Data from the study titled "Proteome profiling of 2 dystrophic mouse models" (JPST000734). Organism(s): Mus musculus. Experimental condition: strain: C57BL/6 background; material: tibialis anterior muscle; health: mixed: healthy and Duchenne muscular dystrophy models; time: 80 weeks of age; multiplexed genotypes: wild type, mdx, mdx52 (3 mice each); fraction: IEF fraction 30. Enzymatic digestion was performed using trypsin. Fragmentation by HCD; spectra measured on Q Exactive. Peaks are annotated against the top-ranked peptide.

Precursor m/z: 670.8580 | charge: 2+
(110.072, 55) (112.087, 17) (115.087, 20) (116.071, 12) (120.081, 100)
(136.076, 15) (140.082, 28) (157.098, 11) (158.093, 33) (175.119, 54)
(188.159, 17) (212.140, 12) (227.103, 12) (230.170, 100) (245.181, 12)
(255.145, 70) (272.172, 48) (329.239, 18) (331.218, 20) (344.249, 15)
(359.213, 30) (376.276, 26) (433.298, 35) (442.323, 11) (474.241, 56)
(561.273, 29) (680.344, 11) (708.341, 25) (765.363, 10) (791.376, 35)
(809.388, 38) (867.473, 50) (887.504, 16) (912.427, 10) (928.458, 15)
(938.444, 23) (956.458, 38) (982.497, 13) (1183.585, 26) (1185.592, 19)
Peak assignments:
y1 +R: 175.119
y2 +P: 272.172
y7: 867.473
y8 +D: 982.497
b1 +[TMT6plex]-E: 359.213
b2 +D: 474.241
b3 +S: 561.273
b4 +F: 708.341
b5 +T: 809.388
b6 +F: 956.458
y1-17: 158.093
y2-17: 255.145
b5-18: 791.376
b6-18: 938.444
a1: 331.218
a4: 680.344
a6: 928.458
immonium R-17: 112.087
immonium F: 120.081
intact tag: 230.170
Assignment: [TMT6plex]-EDSFTFIPR, probability 99%
Modified residues: a TMT 6/10/11-plex tag on the N-terminus; Chemical formula: C59[13C]4H94N13[15N]O18; Calculated monoisotopic mass: 1339.6975 Da; Bonds covered: 8 of 8; Taxon: Mus musculus; Residues the ladder does not order: none